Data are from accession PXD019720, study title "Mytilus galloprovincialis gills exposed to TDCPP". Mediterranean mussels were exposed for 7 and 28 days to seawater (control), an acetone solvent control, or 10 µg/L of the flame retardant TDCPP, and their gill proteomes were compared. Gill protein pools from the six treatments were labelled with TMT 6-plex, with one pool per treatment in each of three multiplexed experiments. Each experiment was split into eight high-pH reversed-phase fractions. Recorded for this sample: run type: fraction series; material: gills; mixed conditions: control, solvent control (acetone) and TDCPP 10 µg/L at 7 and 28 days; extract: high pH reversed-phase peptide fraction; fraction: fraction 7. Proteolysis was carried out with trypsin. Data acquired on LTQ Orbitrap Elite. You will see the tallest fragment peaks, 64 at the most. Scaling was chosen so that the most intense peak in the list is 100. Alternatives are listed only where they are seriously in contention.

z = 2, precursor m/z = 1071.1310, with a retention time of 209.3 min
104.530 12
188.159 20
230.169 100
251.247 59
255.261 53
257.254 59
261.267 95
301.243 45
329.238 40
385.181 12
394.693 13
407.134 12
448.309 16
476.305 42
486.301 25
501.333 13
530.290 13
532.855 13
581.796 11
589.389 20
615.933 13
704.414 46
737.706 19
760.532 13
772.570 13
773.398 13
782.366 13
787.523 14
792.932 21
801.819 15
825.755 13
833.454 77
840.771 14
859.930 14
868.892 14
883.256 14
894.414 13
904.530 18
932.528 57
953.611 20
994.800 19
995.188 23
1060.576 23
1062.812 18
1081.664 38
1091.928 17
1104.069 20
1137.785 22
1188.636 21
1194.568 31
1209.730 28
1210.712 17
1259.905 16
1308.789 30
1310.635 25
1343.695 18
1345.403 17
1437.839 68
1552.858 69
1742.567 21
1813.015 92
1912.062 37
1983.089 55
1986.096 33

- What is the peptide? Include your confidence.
  (tmt)-VFIDEVQQQILLPTIR [99%]

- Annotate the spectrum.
  230.169 = intact tag | 301.243 = a1 | 329.238 = b1 | 385.181 = QQQ internal | 448.309 = a2 | 476.305 = b2 | 486.301 = y4 | 589.389 = b3 | 704.414 = b4 | 833.454 = b5 | 904.530 = a6 | 932.528 = b6 | 953.611 = y8 | 1060.576 = b7 | 1081.664 = y9 | 1188.636 = b8 | 1209.730 = y10 | 1308.789 = y11 | 1437.839 = y12 | 1552.858 = y13 | 1813.015 = y15